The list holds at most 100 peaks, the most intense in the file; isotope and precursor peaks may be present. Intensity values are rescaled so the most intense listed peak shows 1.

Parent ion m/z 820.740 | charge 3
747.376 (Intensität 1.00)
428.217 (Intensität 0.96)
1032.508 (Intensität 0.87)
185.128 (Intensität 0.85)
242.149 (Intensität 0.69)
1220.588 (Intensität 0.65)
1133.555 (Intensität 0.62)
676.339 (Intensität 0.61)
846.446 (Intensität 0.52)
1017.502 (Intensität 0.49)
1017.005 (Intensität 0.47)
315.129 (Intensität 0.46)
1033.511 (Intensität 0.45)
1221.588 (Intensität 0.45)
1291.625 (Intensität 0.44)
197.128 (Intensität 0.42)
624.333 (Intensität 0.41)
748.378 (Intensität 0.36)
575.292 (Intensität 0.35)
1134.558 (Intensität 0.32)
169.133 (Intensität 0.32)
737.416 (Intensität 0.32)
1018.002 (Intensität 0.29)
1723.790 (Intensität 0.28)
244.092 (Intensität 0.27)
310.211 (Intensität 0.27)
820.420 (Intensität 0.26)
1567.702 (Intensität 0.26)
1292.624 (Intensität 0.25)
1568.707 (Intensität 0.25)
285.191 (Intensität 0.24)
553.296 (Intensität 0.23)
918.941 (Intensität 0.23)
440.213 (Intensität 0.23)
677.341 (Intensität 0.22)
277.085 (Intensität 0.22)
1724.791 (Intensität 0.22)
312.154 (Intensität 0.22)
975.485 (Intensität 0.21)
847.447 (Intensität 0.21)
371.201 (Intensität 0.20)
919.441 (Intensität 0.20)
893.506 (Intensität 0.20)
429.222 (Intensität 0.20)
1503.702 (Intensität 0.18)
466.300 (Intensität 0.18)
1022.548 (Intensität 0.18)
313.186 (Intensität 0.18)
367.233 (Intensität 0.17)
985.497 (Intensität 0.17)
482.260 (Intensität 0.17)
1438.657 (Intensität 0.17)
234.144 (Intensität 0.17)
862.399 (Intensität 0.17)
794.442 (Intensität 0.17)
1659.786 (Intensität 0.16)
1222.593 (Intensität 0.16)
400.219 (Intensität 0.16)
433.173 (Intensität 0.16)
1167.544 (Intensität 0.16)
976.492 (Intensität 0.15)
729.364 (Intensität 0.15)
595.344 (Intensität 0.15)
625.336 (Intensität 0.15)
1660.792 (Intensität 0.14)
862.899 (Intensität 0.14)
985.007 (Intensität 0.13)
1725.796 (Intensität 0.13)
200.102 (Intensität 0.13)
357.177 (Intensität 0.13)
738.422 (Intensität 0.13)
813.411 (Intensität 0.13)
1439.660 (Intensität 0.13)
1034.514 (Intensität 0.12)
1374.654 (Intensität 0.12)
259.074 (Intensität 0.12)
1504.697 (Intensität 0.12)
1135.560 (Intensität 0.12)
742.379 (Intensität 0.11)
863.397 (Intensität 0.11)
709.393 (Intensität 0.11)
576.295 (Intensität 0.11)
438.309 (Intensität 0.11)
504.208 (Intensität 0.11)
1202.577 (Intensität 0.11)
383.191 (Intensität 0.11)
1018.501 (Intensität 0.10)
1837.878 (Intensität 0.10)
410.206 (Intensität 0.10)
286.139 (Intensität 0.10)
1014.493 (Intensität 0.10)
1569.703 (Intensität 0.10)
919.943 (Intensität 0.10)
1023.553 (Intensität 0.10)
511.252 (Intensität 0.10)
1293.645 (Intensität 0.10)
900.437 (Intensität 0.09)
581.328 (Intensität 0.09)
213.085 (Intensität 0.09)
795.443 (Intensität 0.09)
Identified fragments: y2 (234.144) | y3 (371.201) | y5 (575.292) | y6 (676.339) | y7 (747.376) | y8 (846.446) | y9 (975.485) | y10 (1032.508) | y11 (1133.555) | y12 (1220.588) | y13 (1291.625) | y14 (1438.657) | y15 (1567.702) | y17 (1723.790) | y17^2 (862.399) | y18^2 (918.941) | y20^2 (1017.005) | b2 (185.128) | b3 (242.149) | b4 (313.186) | b5 (428.217) | b7 (624.333) | b8 (737.416) | b9 (794.442) | b10 (893.506) | b11 (1022.548) | y7-H2O (729.364) | y10-H2O (1014.493) | y12-H2O (1202.577) | y14-CH4SO (1374.654) | y15-CH4SO (1503.702) | y17-CH4SO (1659.786) | y20-CH4SO^2 (985.007) | b5-H2O (410.206) | a4 (285.191) | a5 (400.219) | internal PV-CO (169.133) | internal PV (197.128) | internal AGA (200.102) | internal DP (213.085) | internal GAD (244.092) | internal EM[Oxidation]-H2O (259.074) | internal EM[Oxidation] (277.085) | internal GVE (286.139) | internal PVL (310.211) | internal DPV (312.154) | internal AGAD (315.129) | internal GEVA (357.177) | internal PVLG (367.233) | internal ADPV (383.191) | internal GVEM[Oxidation] (433.173) | internal PVLGV (466.300) | internal PVLGVE (595.344) | b5 iso1 (429.222) | y5 iso1 (576.295) | b7 iso1 (625.336) | y6 iso1 (677.341) | b8 iso1 (738.422) | y7 iso1 (748.378) | b9 iso1 (795.443) | y8 iso1 (847.447) | y17^2 iso1 (862.899) | y17^2 iso2 (863.397) | y18^2 iso1 (919.441) | y18^2 iso2 (919.943) | y9 iso1 (976.492) | y20^2 iso1 (1017.502) | y20^2 iso2 (1018.002) | y20^2 iso3 (1018.501) | b11 iso1 (1023.553) | y10 iso1 (1033.511) | y10 iso2 (1034.514) | y11 iso1 (1134.558) | y11 iso2 (1135.560) | y12 iso1 (1221.588) | y12 iso2 (1222.593) | y13 iso1 (1292.624) | y14 iso1 (1439.660) | y15-CH4SO iso1 (1504.697) | y15 iso1 (1568.707) | y15 iso2 (1569.703) | y17-CH4SO iso1 (1660.792) | y17 iso1 (1724.791) | y17 iso2 (1725.796)
Best candidate: LAGADPVLGVEM[Oxidation]ASTGEVATFGHSK
Reliability: 99%
PTMs: oxidation on M12 | Monoisotopic mass: 2459.2002 Da | Bond coverage: 20 of 24 | Protein match: Multifunctional protein URA2 (URA2, P07259) | Position in protein: 1319-1343 | Protein's organism: Saccharomyces cerevisiae | Observed mass: 2459.198 Da | Residues the ladder does not order: L1-A2, P6-V7, F21-G22, S24-K25

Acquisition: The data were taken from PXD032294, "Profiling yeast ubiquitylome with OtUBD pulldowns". Sample species: Saccharomyces cerevisiae. Experimental condition: material: whole cell lysate, affinity pulldown eluate; medium: YPD; time: mid-exponential phase. The digest was prepared with trypsin. Acquisition instrument: Q Exactive.